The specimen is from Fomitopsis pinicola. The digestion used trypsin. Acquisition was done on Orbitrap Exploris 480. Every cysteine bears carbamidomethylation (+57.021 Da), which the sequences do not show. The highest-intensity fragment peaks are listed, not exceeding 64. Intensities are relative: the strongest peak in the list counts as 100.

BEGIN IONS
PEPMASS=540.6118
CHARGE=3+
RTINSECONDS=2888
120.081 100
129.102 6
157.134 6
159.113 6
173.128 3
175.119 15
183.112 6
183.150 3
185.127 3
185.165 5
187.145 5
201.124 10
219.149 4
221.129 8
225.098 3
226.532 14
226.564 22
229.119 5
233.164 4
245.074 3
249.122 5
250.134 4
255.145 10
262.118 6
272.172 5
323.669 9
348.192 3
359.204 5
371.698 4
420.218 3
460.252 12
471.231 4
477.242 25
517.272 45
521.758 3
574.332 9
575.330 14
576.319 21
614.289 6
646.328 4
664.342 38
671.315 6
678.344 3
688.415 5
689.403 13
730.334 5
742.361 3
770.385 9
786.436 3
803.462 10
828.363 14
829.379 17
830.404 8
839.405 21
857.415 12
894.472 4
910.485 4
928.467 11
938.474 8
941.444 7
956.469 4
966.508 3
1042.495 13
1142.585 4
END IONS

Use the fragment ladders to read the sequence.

Since the precursor at m/z 540.6118 has charge 3+, its neutral mass is 1618.814 Da.

y fragments, read from the C-terminus, starting with one water and one proton (19.018):
y1 175.119: +156.101 = R
y2 272.172: +97.053 = P
y3 359.204: +87.032 = S
y4 460.252: +101.048 = T
y5 517.272: +57.020 = G
y6 664.342: +147.070 = F
Remainder from the last y ion to MH+: 955.48 = an unread stretch

b series, read from the N-terminus, starting from a proton (1.007):
b ion 348.192: +347.185 = an unread stretch
b ion 614.289: +266.097 = perhaps E + H (order unknown)
b ion 671.315: +57.026 = G
b ion 770.385: +99.070 = V
b ion 857.415: +87.030 = S

Across the two ladders, b 857.415 to the complement of y 664.342: 99.07 = V

Partial sequence: [gap 347.185][gap 266.097]GVSVFGTSPR.

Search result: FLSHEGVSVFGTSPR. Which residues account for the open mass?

347.185: FLS, 347.185 by calculation
266.097: HE, 266.102 by calculation
Calculated mass 1618.810 Da; observed 1618.814 Da.

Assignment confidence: near certain
Fragment matches:
imm. F	120.08
int(LS-CO)	173.13
y1	175.12
int(LS-H2O)	183.11
int(LS)	201.12
int(SH)	225.10
a2	233.16
y5-H2O++	250.13
y2-NH3	255.15
y2	272.17
y6-H2O++	323.67
b3	348.19
y3	359.20
y4	460.25
y5	517.27
b5	614.29
y6-H2O	646.33
y6	664.34
b6	671.32
b7	770.39
b8-H2O	839.41
b8	857.42
b9-H2O	938.47